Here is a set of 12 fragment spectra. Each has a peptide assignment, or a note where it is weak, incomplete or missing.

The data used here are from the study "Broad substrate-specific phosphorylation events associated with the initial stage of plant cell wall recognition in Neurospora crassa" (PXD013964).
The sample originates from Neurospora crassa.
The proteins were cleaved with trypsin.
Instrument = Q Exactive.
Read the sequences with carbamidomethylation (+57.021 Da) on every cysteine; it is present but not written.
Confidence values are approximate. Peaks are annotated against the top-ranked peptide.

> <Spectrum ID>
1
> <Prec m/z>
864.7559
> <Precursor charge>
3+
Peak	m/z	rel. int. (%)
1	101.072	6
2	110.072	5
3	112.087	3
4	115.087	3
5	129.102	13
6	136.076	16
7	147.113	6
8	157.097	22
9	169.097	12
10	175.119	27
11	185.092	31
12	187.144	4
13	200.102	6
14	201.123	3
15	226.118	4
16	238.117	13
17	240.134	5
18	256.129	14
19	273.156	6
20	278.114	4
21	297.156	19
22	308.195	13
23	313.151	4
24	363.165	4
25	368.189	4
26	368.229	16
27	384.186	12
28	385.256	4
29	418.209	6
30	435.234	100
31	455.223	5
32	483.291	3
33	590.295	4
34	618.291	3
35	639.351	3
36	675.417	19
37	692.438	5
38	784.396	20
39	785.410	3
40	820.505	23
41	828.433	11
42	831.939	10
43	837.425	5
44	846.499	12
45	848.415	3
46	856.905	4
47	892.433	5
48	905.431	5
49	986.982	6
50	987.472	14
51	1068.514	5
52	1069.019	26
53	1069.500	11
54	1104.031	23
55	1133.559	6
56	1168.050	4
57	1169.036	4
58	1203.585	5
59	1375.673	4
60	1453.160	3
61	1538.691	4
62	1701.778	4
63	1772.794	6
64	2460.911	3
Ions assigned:
175.119  y1 +R
435.234  y3 +PY
784.396  y15^2+
986.982  y18^2+ +YNQ
1068.514  y19^2+ +Y
1104.031  y20^2+ +A
1168.050  y21^2+ +Q
1203.585  y22^2+ +A
185.092  b2 +SP
256.129  b3 +A
384.186  b4 +Q
455.223  b5 +A
618.291  b6 +Y
418.209  y3-NH3
238.117  b3-H2O
1069.500  b21-H2O^2+
157.097  a2
590.295  a6
169.097  int. PA
200.102  int. AQ
226.118  int. QP
240.134  int. APA
278.114  int. YN
297.156  int. PAQ
363.165  int. QAY
368.189  int. PAQA
101.072  imm Q
112.087  imm R-NH3
136.076  imm Y
1069.019  y19^2+ isotope
Peptide: SPAQAYYNQPGGRPAPALNSDPYR selected as M+2
Conf.: 90%

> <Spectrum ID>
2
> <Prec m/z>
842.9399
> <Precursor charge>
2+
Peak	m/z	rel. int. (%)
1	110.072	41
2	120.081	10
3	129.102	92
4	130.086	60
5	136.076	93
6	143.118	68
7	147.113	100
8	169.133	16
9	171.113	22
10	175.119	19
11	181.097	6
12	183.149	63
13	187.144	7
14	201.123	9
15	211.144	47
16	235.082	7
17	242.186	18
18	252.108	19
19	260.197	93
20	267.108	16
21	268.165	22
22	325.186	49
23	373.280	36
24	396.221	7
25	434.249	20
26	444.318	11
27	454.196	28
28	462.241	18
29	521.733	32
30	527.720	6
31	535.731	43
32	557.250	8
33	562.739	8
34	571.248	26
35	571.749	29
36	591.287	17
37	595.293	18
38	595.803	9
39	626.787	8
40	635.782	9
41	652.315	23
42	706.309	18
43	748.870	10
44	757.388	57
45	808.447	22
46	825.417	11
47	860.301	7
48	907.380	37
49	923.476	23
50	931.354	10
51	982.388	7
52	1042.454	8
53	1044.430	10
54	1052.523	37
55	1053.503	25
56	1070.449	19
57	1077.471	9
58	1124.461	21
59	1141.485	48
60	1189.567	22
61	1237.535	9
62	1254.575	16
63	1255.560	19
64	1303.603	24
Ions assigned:
147.113  y1 +K
260.197  y2 +L
373.280  y3 +L
444.318  y4 +A
808.447  y7 +SNY
923.476  y8 +D
462.241  y8^2+
1052.523  y9 +E
1189.567  y10 +H
595.293  y10^2+
1303.603  y11 +N
652.315  y11^2+
757.388  y13^2+ +PL
171.113  b2 +AV
268.165  b3 +P
129.102  y1-H2O
130.086  y1-NH3
242.186  y2-H2O
396.221  y7-NH3^2+
748.870  y13-NH3^2+
143.118  a2
183.149  int. PL-CO
211.144  int. PL
252.108  int. NH
267.108  int. HE
325.186  int. PLN
591.287  int. PLNHE
706.309  int. PLNHED
110.072  imm H
136.076  imm Y
Peptide: AVPLNHEDSNYALLK selected as M+1
Conf.: 99%

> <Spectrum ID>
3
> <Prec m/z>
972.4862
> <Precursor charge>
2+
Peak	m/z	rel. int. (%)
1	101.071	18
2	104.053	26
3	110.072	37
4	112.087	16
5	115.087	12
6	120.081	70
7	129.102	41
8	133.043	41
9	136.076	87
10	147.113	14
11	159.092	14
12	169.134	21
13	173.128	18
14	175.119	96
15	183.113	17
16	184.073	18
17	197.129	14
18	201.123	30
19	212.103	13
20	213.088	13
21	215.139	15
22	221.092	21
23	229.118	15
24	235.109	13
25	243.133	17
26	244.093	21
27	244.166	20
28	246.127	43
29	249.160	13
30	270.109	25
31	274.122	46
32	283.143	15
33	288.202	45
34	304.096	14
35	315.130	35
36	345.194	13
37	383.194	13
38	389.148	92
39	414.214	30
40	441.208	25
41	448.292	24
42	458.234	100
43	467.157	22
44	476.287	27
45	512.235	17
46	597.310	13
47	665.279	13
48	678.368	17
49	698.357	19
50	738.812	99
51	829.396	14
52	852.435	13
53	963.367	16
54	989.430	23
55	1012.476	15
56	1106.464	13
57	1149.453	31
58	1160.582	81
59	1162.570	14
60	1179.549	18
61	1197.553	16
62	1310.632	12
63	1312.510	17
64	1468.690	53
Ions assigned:
175.119  y1 +R
288.202  y2 +L
1012.476  y9
1468.690  y13
476.287  b4
183.113  b2-NH3
345.194  b3-H2O
458.234  b8-NH3^2+
448.292  a4
104.053  imm M
112.087  imm R-NH3
120.081  imm F
136.076  imm Y
Peptide: KAYLPVMESFGFNGDLR
Conf.: 80%

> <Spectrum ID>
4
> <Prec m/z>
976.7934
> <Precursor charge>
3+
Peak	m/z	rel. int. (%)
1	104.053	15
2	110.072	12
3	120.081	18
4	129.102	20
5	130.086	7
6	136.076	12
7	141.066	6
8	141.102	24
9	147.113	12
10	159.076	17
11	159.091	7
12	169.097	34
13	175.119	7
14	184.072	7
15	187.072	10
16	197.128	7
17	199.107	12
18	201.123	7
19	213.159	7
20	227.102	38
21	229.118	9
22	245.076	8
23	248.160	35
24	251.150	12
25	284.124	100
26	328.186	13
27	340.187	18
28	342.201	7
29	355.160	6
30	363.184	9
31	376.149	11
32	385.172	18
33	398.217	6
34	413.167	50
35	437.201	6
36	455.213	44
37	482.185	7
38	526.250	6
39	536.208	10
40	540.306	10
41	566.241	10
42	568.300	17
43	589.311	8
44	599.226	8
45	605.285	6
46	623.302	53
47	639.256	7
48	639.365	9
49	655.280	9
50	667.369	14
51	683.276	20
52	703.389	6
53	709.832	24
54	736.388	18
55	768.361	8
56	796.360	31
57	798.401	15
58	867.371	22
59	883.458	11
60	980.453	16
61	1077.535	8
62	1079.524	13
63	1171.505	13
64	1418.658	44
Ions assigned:
147.113  y1 +K
248.160  y2 +T
363.184  y3 +D
526.250  y4 +Y
623.302  y5 +P
736.388  y6 +L
883.458  y7 +F
1077.535  y9 +GH
1418.658  y12 +PED
709.832  y12^2+
187.072  b2 +DA
284.124  b3 +P
355.160  b4 +A
599.226  b6 +DE
129.102  y1-H2O
130.086  y1-NH3
159.076  a2
141.102  int. AP-CO
169.097  int. AP
199.107  int. EP-CO
201.123  int. LD-CO
213.159  int. LV
227.102  int. EP
229.118  int. LD
245.076  int. DE
328.186  int. DLV
340.187  int. PEL
342.201  int. LDL
376.149  int. PYD
398.217  int. HFL
413.167  int. PADE
455.213  int. PELD
536.208  int. PEDGH
568.300  int. PELDL
667.369  int. PELDLV
683.276  int. PEDGHF
104.053  imm M
110.072  imm H
120.081  imm F
136.076  imm Y
Peptide: DAPADEPELDLVMIPEDGHFLPYDTK selected as M+1
Conf.: 99%

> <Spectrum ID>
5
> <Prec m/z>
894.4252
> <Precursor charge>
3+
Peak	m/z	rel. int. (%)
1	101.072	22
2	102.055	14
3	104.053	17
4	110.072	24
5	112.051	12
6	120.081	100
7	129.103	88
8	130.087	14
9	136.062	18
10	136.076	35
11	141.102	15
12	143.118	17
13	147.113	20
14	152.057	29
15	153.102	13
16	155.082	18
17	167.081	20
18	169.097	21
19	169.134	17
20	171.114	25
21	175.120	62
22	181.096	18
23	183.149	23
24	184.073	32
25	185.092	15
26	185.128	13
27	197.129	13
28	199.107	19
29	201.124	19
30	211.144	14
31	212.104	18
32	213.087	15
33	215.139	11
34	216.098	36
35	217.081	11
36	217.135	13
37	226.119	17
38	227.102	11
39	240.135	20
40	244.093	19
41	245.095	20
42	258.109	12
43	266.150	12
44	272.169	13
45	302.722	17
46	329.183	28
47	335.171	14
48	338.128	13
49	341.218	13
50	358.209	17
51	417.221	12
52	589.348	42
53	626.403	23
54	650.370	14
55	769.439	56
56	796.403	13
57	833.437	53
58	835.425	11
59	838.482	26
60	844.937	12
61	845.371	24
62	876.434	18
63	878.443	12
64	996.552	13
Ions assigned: none
Peptide: unknown

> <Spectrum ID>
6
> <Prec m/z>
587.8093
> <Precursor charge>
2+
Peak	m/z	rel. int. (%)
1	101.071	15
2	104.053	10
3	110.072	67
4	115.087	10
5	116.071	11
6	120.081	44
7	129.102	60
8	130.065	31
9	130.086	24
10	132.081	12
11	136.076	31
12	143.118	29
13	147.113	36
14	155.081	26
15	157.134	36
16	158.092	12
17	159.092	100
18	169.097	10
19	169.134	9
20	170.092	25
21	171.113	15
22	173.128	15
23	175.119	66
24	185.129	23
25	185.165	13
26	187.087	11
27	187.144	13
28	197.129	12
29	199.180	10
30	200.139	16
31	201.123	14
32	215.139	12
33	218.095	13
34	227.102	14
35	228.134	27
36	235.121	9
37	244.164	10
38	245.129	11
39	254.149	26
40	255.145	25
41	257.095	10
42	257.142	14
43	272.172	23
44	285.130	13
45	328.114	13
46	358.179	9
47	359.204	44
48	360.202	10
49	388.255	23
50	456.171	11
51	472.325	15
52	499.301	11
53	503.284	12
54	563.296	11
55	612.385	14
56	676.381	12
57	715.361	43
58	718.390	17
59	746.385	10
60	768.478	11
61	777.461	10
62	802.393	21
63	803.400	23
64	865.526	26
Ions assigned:
175.119  y1 +R
360.202  y3 +GQ
746.385  y6 +WSL
803.400  y7 +G
171.113  b2 +LG
228.134  b3 +G
158.092  y1-NH3
143.118  a2
200.139  a3
101.071  imm Q
159.092  imm W
Peptide: LGGAAGWSLGQR selected as M+2
Conf.: 65%

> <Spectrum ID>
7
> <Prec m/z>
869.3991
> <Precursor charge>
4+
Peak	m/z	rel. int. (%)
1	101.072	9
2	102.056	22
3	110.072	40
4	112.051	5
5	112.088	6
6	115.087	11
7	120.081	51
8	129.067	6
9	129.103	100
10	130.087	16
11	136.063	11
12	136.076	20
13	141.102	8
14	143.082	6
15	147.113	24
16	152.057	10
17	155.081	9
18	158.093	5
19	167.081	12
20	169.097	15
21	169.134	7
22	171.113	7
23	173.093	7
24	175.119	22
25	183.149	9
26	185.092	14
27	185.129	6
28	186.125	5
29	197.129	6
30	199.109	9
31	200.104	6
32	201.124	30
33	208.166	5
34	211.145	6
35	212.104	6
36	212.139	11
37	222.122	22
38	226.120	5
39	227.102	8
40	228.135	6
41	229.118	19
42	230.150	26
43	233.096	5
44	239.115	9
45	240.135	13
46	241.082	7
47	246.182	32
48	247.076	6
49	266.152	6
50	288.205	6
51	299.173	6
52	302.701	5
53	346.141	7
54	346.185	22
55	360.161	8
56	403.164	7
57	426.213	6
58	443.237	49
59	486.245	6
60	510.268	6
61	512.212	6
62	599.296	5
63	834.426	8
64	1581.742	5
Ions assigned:
147.113  y1 +K
246.182  y2 +V
834.426  y8
486.245  y9^2+ +H
599.296  y11^2+ +PE
1581.742  y15
230.150  b2 +TK
129.103  y1-H2O
130.087  y1-NH3
212.139  b2-H2O
299.173  b3-H3PO4
102.056  imm E
110.072  imm H
120.081  imm F
136.076  imm Y
Peptide: TKS(ph)FEGYLNFLGDTHTPEASPEHSDTLGDVK selected as M+2
Conf.: 35%
Not ruled out: TKSFEGY(ph)LNFLGDTHTPEASPEHSDTLGDVK selected as M+2 (25%); TKSFEGYLNFLGDTHT(ph)PEASPEHSDTLGDVK selected as M+2 (15%)
Too few site-determining ions to place the modification firmly.

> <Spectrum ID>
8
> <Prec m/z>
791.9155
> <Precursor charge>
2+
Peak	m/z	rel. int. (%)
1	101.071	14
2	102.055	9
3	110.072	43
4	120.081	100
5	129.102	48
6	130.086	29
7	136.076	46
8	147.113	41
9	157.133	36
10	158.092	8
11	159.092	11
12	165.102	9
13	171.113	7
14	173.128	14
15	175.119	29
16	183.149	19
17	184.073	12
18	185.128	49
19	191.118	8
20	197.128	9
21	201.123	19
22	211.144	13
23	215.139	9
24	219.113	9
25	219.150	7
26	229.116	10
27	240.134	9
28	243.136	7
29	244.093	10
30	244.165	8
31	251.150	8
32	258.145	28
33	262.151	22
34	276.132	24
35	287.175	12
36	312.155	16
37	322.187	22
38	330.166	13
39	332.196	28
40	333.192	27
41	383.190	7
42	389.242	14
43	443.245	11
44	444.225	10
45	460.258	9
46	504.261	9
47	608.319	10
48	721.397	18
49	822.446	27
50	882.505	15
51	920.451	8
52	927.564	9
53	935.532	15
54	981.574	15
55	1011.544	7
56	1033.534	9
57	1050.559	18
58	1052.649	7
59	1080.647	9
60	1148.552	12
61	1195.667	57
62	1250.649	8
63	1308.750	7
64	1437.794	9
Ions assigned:
175.119  y1 +R
262.151  y2 +S
920.451  y8
1033.534  y9 +L
1148.552  y10 +D
185.128  b2 +LA
322.187  b3 +H
158.092  y1-NH3
157.133  a2
110.072  imm H
Peptide: LAHLDLE(me)GLVMDSR
Conf.: 55%
Not ruled out: LAHLDLEGLVMD(me)SR (25%)
Too few site-determining ions to place the modification firmly.

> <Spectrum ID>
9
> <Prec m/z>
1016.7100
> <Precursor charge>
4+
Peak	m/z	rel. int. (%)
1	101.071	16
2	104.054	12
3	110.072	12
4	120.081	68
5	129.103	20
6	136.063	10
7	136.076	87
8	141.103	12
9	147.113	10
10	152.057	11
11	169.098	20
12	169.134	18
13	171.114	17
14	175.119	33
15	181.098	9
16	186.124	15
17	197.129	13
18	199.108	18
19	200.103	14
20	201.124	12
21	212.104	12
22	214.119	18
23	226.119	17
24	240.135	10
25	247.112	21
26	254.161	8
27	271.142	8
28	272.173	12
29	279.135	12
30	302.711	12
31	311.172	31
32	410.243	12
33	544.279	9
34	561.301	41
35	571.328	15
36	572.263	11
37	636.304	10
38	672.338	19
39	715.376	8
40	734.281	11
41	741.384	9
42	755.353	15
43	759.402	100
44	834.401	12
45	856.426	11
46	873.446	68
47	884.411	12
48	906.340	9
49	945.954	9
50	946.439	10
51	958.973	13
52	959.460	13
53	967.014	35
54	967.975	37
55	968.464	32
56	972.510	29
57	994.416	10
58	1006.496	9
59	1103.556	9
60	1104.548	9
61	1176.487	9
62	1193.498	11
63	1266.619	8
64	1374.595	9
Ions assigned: none
Peptide: no peptide assigned

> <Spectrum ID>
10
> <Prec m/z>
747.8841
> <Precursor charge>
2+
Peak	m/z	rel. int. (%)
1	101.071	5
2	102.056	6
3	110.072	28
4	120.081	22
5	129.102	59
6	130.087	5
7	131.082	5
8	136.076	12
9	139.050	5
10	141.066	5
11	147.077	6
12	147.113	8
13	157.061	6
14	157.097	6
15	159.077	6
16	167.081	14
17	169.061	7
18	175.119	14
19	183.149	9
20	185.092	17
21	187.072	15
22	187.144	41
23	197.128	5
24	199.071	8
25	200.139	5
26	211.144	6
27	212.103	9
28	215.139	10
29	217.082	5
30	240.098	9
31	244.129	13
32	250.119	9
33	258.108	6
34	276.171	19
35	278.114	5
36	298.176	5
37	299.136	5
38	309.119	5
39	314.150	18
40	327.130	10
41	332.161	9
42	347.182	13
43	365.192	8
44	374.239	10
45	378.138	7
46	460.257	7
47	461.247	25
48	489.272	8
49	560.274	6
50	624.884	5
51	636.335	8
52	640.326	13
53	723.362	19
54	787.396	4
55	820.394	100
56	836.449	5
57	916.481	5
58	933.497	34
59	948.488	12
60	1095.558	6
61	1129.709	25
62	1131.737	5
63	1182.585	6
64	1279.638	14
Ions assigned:
175.119  y1 +R
461.247  y4 +TNA
820.394  y7 +PFD
948.488  y8 +K
1095.558  y9 +F
1182.585  y10 +S
1279.638  y11 +P
640.326  y11^2+
215.139  b2 +TL
197.128  b2-H2O
187.144  a2
298.176  int. LPS
314.150  int. PSF-H2O
332.161  int. PSF
460.257  int. PSFK
120.081  imm F
Peptide: TLPSFKPFDTNAR selected as M+1
Conf.: 90%

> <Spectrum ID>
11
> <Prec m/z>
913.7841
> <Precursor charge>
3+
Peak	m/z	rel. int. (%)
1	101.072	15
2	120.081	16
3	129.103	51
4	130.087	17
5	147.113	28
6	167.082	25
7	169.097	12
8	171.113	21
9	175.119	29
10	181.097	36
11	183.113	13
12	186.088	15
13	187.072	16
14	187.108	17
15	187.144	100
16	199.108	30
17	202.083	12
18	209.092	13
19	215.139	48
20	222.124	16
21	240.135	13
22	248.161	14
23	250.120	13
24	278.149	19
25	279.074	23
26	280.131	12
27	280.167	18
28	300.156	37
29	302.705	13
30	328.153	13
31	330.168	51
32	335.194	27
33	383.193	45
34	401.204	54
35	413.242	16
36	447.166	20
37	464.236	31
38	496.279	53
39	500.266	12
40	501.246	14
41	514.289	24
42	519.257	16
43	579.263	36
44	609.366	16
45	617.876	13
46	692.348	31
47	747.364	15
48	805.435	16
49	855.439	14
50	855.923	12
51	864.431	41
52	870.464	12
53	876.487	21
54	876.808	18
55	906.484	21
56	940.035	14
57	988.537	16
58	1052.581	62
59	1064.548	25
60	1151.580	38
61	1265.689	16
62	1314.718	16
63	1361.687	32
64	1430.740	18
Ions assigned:
147.113  y1 +K
248.161  y2 +T
335.194  y3 +S
464.236  y4 +E
579.263  y5 +D
692.348  y6 +L
805.435  y7 +L
906.484  y8 +T
1064.548  y10 +GT
1151.580  y11 +S
215.139  b2 +TI
330.168  b3 +D
401.204  b4 +A
514.289  b5 +L
129.103  y1-H2O
130.087  y1-NH3
1430.740  y14-H2O
383.193  b4-H2O
496.279  b5-H2O
609.366  b6-H2O
187.144  a2
171.113  int. LG
186.088  int. GQ
187.072  int. DA
202.083  int. NS
279.074  int. PT(ph)
300.156  int. IDA
413.242  int. IDAL
101.072  imm Q
Peptide: TIDALLGQNSPT(ph)PSISGTTLLDESTK
Conf.: 40%
Not ruled out: TIDALLGQNS(ph)PTPSISGTTLLDESTK (35%); TIDALLGQNSPTPS(ph)ISGTTLLDESTK (25%)
Too few site-determining ions to place the modification firmly.

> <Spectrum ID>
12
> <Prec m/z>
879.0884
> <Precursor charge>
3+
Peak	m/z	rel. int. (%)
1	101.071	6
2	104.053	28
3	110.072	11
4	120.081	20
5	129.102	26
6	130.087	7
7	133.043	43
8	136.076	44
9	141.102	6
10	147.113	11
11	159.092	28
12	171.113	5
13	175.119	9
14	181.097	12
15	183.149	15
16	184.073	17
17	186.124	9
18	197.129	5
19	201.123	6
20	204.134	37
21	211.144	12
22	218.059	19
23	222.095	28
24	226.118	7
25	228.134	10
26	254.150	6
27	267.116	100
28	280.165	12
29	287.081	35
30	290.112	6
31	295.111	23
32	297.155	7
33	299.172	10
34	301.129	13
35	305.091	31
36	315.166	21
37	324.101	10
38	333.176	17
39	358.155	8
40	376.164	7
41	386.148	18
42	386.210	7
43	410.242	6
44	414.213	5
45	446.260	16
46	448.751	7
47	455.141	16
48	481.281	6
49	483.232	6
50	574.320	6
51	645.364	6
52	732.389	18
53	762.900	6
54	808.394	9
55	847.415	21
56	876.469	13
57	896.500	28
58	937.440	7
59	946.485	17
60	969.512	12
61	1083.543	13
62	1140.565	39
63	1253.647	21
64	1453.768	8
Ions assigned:
147.113  y1 +K
204.134  y2 +G
333.176  y3 +E
446.260  y4 +L
574.320  y5 +Q
732.389  y7 +SA
847.415  y8 +D
946.485  y9 +V
1083.543  y10 +H
1140.565  y11 +G
1253.647  y12 +I
1453.768  y14 +SI
762.900  y15^2+ +A
876.469  y18^2+ +GGL
969.512  y19^2+ +W
295.111  b2 +MY
455.141  b3 +C
129.102  y1-H2O
130.087  y1-NH3
186.124  y2-H2O
315.166  y3-H2O
267.116  a2
171.113  int. GL
201.123  int. SI
218.059  int. CG
228.134  int. GGL
287.081  int. CGS-H2O
299.172  int. GGLA
301.129  int. WGG
305.091  int. CGS
324.101  int. YC
414.213  int. WGGL
101.071  imm Q
104.053  imm M
110.072  imm H
133.043  imm C(cam)
136.076  imm Y
159.092  imm W
Peptide: MYCGSVWGGLASIIGHVDSAQLEGK
Conf.: 99%